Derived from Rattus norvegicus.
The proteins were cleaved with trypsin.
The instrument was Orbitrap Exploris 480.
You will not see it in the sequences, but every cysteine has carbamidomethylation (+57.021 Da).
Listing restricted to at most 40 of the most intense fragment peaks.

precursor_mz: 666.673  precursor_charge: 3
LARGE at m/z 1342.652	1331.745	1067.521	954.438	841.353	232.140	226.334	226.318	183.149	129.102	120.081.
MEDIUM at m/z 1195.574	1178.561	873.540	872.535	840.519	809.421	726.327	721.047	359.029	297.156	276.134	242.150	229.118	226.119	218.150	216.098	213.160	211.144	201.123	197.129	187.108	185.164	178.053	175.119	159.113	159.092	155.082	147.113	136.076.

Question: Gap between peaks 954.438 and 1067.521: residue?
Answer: Here the gap is 113.083, a match for leucine or isoleucine (L/I) with its residue mass of 113.084.

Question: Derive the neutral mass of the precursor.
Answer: Subtract 1.00728 from the m/z and multiply the result by 3: 1996.997 Da.

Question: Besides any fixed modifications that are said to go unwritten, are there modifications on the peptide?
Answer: Modifications to report: none.

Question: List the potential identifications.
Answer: VSQLDLFQLLDQNHDGR (confidence 99%)

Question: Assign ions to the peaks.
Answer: 175.119 (y1), 232.140 (y2), 726.327 (y6), 841.353 (y7), 954.438 (y8), 1067.521 (y9), 1195.574 (y10), 1342.652 (y11), 187.108 (b2), 1178.561 (y10-NH3), 297.156 (b3-H2O), 159.113 (a2), 120.081 (imm(F))

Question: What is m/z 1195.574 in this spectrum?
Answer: The peak at m/z 1195.574 belongs to y10, i.e. the last 10 residues (QLLDQNHDGR), charge 1+.

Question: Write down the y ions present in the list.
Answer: y1, y2, y6, y7, y8, y9, y10 and y11.

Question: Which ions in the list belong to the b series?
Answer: b2.